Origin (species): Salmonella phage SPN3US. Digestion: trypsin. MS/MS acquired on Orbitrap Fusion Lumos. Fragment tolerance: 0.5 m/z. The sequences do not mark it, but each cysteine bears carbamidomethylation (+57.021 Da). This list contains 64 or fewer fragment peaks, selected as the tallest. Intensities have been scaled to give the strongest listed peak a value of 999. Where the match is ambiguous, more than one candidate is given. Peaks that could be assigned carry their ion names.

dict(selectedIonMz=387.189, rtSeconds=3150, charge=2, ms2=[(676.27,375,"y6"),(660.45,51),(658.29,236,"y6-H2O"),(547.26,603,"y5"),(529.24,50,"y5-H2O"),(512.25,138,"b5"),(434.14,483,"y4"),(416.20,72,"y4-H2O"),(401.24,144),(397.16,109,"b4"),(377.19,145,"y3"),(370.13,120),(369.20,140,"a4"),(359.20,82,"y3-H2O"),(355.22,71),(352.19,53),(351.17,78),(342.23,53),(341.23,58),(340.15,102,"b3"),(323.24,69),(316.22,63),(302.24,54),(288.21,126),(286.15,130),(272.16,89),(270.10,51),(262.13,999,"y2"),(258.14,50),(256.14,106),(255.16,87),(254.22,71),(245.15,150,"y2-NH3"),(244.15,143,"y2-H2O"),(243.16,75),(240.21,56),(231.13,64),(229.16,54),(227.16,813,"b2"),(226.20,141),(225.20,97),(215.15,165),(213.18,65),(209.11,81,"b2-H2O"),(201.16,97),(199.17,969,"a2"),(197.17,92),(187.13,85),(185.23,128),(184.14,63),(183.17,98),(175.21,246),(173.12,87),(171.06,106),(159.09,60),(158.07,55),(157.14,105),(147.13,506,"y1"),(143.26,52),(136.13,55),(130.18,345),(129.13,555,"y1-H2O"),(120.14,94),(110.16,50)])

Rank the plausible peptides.
#1 PELGDDK - almost certain, 99%

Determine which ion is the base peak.
mz=262.13; ion=y2; description=the last 2 residues (DK), charge 1+

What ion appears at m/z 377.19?
That peak, m/z 377.19, is y3: the last 3 residues (DDK), charge 1+.

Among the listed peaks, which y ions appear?
y1, y2, y3, y4, y5 and y6.